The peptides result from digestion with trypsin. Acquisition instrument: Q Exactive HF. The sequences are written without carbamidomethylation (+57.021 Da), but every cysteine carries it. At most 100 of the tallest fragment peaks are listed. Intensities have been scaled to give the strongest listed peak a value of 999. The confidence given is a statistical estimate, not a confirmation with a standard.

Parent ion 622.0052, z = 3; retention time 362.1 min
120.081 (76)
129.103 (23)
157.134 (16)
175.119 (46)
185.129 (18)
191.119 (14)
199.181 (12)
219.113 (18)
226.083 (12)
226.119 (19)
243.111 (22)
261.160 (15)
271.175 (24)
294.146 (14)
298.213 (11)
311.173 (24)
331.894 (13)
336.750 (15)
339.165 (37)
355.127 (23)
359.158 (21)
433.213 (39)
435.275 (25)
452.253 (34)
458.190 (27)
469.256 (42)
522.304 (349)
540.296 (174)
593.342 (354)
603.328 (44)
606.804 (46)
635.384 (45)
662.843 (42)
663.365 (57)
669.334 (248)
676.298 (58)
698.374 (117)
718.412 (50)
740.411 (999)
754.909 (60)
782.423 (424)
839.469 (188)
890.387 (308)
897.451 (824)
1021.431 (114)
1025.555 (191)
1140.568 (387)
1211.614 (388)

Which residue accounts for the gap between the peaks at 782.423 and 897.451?
Difference 115.028, in line with aspartate (D) (residue mass 115.027).

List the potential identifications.
QNLLALADKDLEAFFR
Assignment confidence: near certain, 99%

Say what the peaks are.
imm. F 120.081, int LA-CO 157.134, y1 175.119, int LA 185.129, int AF-CO 191.119, int AF 219.113, b2-NH3 226.083, b2 243.111, int LLA 298.213, b3-NH3 339.165, int DKD 359.158, b4-NH3 452.253, y3 469.256, b5-H2O 522.304, y4 540.296, b6-H2O 635.384, y11 2+ 662.843, y5 669.334, b13 2+ 698.374, y13 2+ 754.909, y6 782.423, b8 839.469, y7 897.451, y8 1025.555, y9 1140.568, y10 1211.614
Further peaks fit a co-eluting peptide: FGVEQDVDMVFASFIR (3+), giving b4 433.213, y3 435.275, y5 593.342, b6 676.298, y6 740.411, b8 890.387, b9 1021.431